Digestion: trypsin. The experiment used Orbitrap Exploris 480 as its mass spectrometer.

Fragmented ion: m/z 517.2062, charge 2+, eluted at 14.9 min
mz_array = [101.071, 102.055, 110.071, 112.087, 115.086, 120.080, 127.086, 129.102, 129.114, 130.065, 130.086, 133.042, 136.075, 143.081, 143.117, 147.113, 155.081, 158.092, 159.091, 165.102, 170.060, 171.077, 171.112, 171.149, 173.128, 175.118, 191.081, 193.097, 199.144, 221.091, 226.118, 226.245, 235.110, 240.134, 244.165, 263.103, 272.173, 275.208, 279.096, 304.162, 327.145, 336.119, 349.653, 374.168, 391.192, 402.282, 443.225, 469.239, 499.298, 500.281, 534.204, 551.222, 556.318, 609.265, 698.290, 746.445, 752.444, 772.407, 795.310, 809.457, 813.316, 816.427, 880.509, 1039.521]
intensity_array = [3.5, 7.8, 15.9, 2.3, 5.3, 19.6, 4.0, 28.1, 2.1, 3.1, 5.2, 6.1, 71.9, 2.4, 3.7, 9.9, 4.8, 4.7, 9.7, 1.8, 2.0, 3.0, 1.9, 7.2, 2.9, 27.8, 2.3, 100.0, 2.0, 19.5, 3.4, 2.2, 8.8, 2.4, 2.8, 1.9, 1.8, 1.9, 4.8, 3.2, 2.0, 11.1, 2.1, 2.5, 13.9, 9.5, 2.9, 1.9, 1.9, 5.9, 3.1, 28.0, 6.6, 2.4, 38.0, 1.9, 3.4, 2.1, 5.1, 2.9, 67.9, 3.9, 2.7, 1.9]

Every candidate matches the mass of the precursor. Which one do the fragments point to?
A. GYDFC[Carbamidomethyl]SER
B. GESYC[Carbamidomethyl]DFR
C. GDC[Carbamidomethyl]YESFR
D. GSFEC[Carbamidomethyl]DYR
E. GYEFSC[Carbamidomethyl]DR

Answer: A (GYDFC[Carbamidomethyl]SER).

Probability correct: 0.99
Peak assignments: a2 (193.097) | imm. Y (136.075) | y6 (813.316) | y5 (698.290) | y4 (551.222) | y1 (175.118) | imm. F (120.080) | b2 (221.091) | y3 (391.192) | b3 (336.119) | imm. E (102.055) | imm. C(cam) (133.042) | y6-H2O (795.310) | int YD (279.096) | y1-NH3 (158.092) | y2 (304.162) | y3-NH3 (374.168) | imm. R-NH3 (112.087) | y5++ (349.653) | imm. R (129.114) | int DF (263.103)